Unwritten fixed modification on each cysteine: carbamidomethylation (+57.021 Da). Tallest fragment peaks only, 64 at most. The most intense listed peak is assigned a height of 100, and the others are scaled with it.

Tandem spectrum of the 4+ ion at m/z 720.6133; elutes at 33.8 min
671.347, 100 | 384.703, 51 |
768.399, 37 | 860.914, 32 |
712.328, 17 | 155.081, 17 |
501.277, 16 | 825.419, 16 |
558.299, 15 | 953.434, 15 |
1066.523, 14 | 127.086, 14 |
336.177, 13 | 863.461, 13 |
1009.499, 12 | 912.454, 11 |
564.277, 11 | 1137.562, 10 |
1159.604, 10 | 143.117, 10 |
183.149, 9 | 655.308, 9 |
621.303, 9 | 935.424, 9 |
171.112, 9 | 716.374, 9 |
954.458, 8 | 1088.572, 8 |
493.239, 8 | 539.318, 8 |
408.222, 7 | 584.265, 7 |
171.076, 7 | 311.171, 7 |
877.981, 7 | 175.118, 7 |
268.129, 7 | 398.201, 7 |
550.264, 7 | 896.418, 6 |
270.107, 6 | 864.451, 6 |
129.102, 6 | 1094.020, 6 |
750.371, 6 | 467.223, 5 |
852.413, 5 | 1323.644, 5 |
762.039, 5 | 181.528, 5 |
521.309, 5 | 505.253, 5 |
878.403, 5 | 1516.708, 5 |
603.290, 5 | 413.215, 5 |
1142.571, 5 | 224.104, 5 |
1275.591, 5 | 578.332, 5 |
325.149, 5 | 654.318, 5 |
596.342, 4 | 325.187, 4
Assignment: GLTGPIGPP[Oxidation]GPAGAPGDKGEAGPSGPP[Oxidation]GPTGAR [70%]
Fragment matches:
- int GP-CO, 127.086
- a2, 143.117
- int GP, 155.081
- int P[Oxidation]G, 171.076
- b2, 171.112
- y1, 175.118
- int GPP[Oxidation], 268.129
- int PGD, 270.107
- b4-H2O, 311.171
- int GPP[Oxidation]G, 325.149
- int GPIG, 325.187
- y7++, 336.177
- y8++, 384.703
- int PGDK, 398.201
- b5-H2O, 408.222
- y9++, 413.215
- int P[Oxidation]GPAGA, 467.223
- int PP[Oxidation]GPAG, 493.239
- y5, 501.277
- y11++, 505.253
- b6-H2O, 521.309
- b6, 539.318
- y6, 558.299
- b7-H2O, 578.332
- int PGDKGE, 584.265
- b7, 596.342
- y7-NH3, 654.318
- y7, 671.347
- y26+++, 762.039
- y8, 768.399
- y9, 825.419
- y19++, 860.914
- b10, 863.461
- y10, 912.454
- y11, 1009.499
- y12, 1066.523
- b13, 1088.572
- y25++, 1094.020
- y13, 1137.562
- b14, 1159.604

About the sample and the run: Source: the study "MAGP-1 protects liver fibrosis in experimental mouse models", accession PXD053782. Material from Mus musculus was analysed. Liver decellularized with NaCl then SDS and acetone wash; reduced, alkylated, PNGase F deglycosylated, digested with Lys-C and trypsin, C18 desalted; nanoLC on C18 column, Orbitrap Eclipse with FAIMS, label-free DDA with HCD. Cleavage enzyme: trypsin. Fragmentation by HCD.